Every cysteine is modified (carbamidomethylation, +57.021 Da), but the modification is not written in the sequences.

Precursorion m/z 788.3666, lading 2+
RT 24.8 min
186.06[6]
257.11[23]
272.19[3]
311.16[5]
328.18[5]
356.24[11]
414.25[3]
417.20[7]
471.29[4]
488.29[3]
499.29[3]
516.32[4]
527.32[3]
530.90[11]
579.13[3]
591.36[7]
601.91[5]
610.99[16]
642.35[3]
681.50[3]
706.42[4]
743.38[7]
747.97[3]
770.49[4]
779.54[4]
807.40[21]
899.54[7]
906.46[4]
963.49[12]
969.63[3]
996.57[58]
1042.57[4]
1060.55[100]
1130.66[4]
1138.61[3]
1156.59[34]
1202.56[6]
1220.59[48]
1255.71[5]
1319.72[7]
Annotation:
b2: 186.06
b3: 257.11
y2: 272.19
a4: 328.18
b4: 356.24
a5: 488.29
b5-NH3: 499.29
b5: 516.32
y10²⁺: 530.90
y5: 591.36
y11-H2O²⁺: 601.91
y11²⁺: 610.99
a7: 642.35
y6: 706.42
parent-H2O²⁺: 779.54
y7: 807.40
y8: 906.46
y9: 963.49
y10-H2O: 1042.57
y10: 1060.55
y11-H2O: 1202.56
y11: 1220.59
y12: 1319.72
ID: ANAVCPGVTDTAM(+15.99)PR
Confidence: confident
Mods: oxidation on M13 | Calculated mass: 1574.7181 Da | Precursor mass error: +0.3 ppm | Matched intensity: 67% | Measured neutral mass: 1574.719 Da

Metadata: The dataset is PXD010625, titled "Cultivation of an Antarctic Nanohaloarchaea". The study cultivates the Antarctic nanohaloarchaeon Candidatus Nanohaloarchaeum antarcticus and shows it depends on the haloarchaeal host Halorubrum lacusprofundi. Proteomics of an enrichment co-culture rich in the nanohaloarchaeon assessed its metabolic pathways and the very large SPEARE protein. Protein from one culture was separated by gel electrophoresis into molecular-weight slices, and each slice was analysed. Sample details: run type: fraction series; organism: Candidatus Nanohaloarchaeum antarcticus with Halorubrum lacusprofundi (enrichment co-culture); material: cells (whole cell protein extract); extract: SDS-PAGE gel slice, in-gel trypsin digest; fraction: gel slice below 52 kDa. Protein digestion was performed with trypsin. Instrument | Orbitrap Fusion Lumos. Fragments were measured at unit resolution, so match them within 0.5 m/z.